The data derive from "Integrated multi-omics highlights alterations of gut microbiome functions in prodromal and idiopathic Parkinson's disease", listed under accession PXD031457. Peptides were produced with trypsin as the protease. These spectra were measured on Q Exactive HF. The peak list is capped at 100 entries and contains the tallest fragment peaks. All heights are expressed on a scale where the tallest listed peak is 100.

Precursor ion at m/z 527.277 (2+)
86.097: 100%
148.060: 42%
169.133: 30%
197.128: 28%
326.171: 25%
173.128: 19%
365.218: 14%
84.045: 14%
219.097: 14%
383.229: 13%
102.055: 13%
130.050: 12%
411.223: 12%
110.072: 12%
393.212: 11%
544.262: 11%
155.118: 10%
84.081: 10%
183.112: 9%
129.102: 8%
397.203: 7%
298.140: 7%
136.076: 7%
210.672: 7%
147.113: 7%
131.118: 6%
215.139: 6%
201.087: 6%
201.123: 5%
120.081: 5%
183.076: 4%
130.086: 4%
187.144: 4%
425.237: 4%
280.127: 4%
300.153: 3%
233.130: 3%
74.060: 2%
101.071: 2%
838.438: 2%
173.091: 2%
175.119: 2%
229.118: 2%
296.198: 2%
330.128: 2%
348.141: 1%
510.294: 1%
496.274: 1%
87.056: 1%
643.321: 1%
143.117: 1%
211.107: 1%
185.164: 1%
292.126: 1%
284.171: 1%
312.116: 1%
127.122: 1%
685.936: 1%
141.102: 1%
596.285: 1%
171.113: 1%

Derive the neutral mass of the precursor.
Subtract 1.00728 from the m/z and multiply the result by 2: 1052.539 Da.

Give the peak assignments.
148.060 = y1, 219.097 = y2, 348.141 = y3, 544.262 = y5, 211.107 = b2, 298.140 = b3, 411.223 = b4, 510.294 = b5, 130.050 = y1-H2O, 201.087 = y2-H2O, 330.128 = y3-H2O, 280.127 = b3-H2O, 393.212 = b4-H2O, 84.045 = a1, 183.112 = a2, 383.229 = a4, 169.133 = int. VP-CO, 173.128 = int. SI-CO, 197.128 = int. VP, 201.123 = int. SI, 229.118 = int. VE, 296.198 = int. VPV, 300.153 = int. VEA, 326.171 = int. PVE, 425.237 = int. VPVE, 86.097 = imm L/I, 101.071 = imm Q, 102.055 = imm E

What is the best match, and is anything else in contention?
- [-17.0265]-QVSIVPVEAE, 99%

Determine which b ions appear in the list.
b2, b3, b4 and b5.